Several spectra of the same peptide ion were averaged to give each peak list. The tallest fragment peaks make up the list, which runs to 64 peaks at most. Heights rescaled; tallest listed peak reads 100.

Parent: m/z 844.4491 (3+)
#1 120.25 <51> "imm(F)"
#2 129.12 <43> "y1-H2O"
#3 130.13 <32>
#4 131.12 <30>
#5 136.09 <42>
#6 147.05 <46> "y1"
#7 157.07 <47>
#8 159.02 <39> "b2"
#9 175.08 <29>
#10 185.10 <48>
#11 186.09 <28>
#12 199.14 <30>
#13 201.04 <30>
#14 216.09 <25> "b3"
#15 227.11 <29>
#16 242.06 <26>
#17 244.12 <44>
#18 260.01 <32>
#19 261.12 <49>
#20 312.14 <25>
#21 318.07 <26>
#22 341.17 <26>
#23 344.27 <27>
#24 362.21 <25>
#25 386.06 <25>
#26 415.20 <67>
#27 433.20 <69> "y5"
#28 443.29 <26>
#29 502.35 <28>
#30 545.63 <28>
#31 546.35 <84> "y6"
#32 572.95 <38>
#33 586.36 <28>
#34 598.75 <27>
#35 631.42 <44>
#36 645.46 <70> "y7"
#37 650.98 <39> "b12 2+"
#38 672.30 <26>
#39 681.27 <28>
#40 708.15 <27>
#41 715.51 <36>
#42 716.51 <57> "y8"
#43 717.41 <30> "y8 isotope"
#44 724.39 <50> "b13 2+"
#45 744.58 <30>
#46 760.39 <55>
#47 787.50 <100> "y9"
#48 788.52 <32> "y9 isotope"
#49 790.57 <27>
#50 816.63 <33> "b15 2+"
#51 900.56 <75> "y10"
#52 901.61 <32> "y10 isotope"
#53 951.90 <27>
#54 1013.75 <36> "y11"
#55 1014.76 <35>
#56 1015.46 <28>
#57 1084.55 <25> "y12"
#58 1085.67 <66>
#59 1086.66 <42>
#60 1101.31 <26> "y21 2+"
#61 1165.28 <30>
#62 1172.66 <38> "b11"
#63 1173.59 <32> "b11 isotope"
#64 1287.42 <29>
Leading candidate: SAGDEAMLHFLQFALLAAVLGSAAK [99%]
Molecular formula: C115H183N29O33S | Matched intensity: 42% | Order taken from the database: S1-A2, E5-L11, G21-A24

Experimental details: Organism of origin: Zea mays. Fragmentation used: HCD. MS2 resolution: low (0.5 m/z tolerance).